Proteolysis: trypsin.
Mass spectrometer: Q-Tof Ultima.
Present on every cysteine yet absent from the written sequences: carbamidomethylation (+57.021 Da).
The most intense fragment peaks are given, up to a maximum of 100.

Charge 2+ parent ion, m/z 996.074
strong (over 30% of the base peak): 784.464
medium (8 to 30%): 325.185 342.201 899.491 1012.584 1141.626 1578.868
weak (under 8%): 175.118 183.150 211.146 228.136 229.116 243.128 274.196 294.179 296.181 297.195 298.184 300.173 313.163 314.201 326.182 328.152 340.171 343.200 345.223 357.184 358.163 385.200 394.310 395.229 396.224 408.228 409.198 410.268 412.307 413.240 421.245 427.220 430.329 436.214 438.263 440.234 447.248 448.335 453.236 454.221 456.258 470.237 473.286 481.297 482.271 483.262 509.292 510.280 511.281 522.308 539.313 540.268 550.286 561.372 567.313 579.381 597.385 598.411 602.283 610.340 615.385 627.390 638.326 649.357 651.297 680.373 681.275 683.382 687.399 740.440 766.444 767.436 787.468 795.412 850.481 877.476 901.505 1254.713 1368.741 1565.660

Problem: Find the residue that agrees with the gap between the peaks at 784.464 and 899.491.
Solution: Gap of 115.027 observed, consistent with residue mass 115.027 for aspartate (D).

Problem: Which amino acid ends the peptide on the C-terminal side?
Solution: Arginine, symbol R.

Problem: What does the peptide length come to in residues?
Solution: 18 residues.

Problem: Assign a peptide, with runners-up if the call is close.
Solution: {"(+28.03)-SLLAPLNLEIDPTIQAVR": "90%"}

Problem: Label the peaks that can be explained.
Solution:
175.118,y1
274.196,y2
345.223,y3
473.286,y4
687.399,y6
784.464,y7
899.491,y8
1012.584,y9
1141.626,y10
1254.713,y11
1368.741,y12
1578.868,y14
456.258,y4-NH3
766.444,y7-H2O
767.436,y7-NH3
211.146,b2-H2O
228.136,internal LN
229.116,internal ID
243.128,internal LE
325.185,internal PLN
343.200,internal TIQ
358.163,internal EID
396.224,internal APLN
427.220,internal IDPT
438.263,internal PLNL
511.281,internal PTIQA
567.313,internal PLNLE
326.182,internal PLN 13C

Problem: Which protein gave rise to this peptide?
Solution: Cytoskeletal type II keratin 8 (A0A1S6JYS2), residues 101 to 118 (shared; other genes: 1).

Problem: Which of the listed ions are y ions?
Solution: y1, y2, y3, y4, y6, y7, y8, y9, y10, y11, y12 and y14.

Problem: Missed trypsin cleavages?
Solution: It has none.

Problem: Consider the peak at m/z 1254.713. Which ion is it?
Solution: The ion at m/z 1254.713 is y11, corresponding to the last 11 residues (LEIDPTIQAVR), charge 1+.